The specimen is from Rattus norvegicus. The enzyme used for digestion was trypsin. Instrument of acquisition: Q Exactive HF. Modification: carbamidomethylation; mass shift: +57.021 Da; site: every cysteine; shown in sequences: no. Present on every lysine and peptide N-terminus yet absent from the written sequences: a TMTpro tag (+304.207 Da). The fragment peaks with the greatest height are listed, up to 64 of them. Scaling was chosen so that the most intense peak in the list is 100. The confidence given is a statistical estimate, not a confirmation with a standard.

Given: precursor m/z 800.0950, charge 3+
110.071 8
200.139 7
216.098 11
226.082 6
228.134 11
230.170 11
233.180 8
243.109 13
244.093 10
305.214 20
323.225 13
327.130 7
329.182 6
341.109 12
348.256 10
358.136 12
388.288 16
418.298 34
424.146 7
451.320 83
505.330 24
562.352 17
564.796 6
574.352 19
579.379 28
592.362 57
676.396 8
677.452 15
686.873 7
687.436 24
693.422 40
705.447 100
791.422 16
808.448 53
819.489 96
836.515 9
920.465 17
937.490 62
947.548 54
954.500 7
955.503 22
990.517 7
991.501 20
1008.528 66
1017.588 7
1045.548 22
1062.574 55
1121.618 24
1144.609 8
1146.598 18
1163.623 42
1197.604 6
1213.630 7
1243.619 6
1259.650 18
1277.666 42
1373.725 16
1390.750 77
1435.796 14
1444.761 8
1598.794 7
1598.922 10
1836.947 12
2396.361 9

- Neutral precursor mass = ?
  2397.263 Da, where the mass equals 3 times (m/z − 1.00728).

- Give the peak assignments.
  451.320,y1 +K
579.379,y2 +Q
693.422,y3 +N
808.448,y4 +D
937.490,y5 +E
1008.528,y6 +A
1121.618,y7 +L
418.298,b1 +L
505.330,b2 +S
592.362,b3 +S
705.447,b4 +L
819.489,b5 +N
947.548,b6 +Q
1062.574,b7 +D
1163.623,b8 +T
1277.666,b9 +N
1390.750,b10 +L
562.352,y2-NH3
676.396,y3-NH3
791.422,y4-NH3
920.465,y5-NH3
990.517,y6-H2O
991.501,y6-NH3
574.352,b3-H2O
687.436,b4-H2O
1045.548,b7-NH3
1146.598,b8-NH3
1259.650,b9-H2O
1373.725,b10-NH3
1444.761,b11-NH3
677.452,a4
200.139,int. LN-CO
216.098,int. TN
228.134,int. LN
243.109,int. NQ
244.093,int. QD
329.182,int. TNL
358.136,int. NQD
305.214,whole tag

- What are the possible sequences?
  1. LSSLNQDTNLAEDNQK 0.99

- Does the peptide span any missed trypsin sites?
  Count: 0.